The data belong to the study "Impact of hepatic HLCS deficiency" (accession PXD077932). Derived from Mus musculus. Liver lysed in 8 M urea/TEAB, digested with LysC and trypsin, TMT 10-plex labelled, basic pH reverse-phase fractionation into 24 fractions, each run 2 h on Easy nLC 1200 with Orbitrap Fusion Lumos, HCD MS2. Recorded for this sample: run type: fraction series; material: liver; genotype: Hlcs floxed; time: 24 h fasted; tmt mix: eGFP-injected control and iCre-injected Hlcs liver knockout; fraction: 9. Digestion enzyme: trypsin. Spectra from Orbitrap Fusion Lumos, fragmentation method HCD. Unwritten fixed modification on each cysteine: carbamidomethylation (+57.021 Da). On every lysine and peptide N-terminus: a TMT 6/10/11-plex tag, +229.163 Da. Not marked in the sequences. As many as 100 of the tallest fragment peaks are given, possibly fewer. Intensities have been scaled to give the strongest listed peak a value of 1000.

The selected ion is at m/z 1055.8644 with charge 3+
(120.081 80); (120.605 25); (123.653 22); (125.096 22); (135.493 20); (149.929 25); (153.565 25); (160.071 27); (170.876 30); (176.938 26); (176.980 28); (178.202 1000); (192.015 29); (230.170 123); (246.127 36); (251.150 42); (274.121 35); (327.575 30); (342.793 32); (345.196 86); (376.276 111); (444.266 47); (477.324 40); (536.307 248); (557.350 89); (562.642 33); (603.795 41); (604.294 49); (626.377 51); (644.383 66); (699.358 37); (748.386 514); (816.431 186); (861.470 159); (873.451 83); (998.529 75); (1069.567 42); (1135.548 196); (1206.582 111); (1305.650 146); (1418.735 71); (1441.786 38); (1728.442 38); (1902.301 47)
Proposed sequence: DVLSGDGFDAVICLGNSFAHLPDCK, probability 0.99
Modifications: only the fixed ones
Chemical formula: C133[13C]8H219N33[15N]2O43S2
Share of listed intensity explained: 61%
Protein match: Glycine N-methyltransferase (Gnmt, Q9QXF8)
Stretches of unproven order: G5-D6, F8-D9, C13-F18, P22-D23
Peak identities:
- y4, 748.386
- y2, 536.307
- b9, 1135.548
- b6, 816.431
- y5, 861.470
- b11, 1305.650
- cleaved tag, 230.170
- b10, 1206.582
- y1, 376.276
- b3, 557.350
- b1, 345.196
- b7, 873.451
- imm. F, 120.081
- y6, 998.529
- b12, 1418.735
- b4, 644.383
- b4-H2O, 626.377
- b2, 444.266
- y7, 1069.567
- HL internal, 251.150
- IC-CO internal, 246.127
- IC internal, 274.121